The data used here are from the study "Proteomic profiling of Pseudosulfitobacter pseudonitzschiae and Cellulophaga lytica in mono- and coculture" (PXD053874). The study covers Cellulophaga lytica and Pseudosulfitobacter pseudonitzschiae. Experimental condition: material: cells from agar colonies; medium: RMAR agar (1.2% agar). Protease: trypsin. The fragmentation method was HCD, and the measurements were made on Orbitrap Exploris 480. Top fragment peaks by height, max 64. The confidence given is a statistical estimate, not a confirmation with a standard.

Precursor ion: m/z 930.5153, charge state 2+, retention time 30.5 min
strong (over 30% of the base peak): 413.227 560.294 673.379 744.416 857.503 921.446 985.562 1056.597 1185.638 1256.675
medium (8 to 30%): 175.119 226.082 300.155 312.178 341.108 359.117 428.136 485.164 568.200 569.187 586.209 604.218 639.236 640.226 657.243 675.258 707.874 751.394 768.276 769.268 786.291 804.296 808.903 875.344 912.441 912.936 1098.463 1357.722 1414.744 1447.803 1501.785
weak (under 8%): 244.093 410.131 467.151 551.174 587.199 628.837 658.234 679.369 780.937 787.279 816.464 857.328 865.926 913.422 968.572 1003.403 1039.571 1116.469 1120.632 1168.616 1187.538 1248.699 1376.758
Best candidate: EVALAQQEQSLLQFKK
Certainty: 0.90
Also possible: none
Modified residues: none | Calculated monoisotopic mass: 1859.0153 Da | Precursor mass error: +0.4 ppm | Intensity explained: 5% | Bond coverage: 6 of 15 | Species: Cellulophaga lytica | Neutral mass: 1859.016 Da | Residues whose order the peaks leave open: E1-V2, E8-K16
Peak annotations: 1120.632 -> y9; 1248.699 -> y10; 1376.758 -> y11; 1447.803 -> y12; 780.937 -> y13++; 816.464 -> y14++; 300.155 -> b3